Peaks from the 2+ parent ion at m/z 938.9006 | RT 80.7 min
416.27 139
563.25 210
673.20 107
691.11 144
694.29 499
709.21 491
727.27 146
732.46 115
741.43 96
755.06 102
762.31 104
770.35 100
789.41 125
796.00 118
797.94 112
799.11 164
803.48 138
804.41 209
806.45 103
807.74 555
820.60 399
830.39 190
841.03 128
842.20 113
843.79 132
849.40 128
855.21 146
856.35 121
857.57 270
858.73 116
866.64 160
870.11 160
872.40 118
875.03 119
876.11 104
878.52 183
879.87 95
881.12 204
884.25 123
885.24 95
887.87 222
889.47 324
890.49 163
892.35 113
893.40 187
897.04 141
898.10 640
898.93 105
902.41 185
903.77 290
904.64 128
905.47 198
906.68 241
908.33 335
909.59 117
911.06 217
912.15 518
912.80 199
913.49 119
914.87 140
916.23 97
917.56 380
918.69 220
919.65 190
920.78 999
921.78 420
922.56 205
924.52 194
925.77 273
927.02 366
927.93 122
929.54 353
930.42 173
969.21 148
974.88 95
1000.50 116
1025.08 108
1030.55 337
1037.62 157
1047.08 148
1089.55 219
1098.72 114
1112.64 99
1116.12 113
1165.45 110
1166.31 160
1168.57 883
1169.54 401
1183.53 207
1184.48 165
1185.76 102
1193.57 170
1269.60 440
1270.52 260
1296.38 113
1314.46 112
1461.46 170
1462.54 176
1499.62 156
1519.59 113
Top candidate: DFDN(+0.98)DTPYTIMFGPDK (prob. 0.95)
Modified residues: deamidation on N4; Molecular formula: C84H117N17O30S; Theoretical neutral mass: 1875.7873 Da; Error: -0.3 ppm; Intensity explained: 27%; Bond coverage: 8 of 15; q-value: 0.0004; Residues whose order the peaks leave open: D1-F2, N4-D5, P7-Y8, T9-I10, G13-K16
Peak assignments: {"y_10": 1168.57, "y_14^2": 807.74, "y_6": 694.29, "b_6": 709.21, "y_11": 1269.60, "y_10 iso1": 1169.54, "parent-H2O^2": 929.54, "y_8": 908.33, "y_11 iso1": 1270.52, "y_5": 563.25, "b_10": 1183.53, "b_10 iso1": 1184.48, "y_13": 1499.62, "b_6-H2O": 691.11, "y_4": 416.27, "y_7-H2O": 789.41, "b_11": 1314.46, "b_10-H2O": 1165.45}

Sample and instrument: Digested with trypsin. Fragmented using CID. MS2 resolution: low (0.5 m/z tolerance).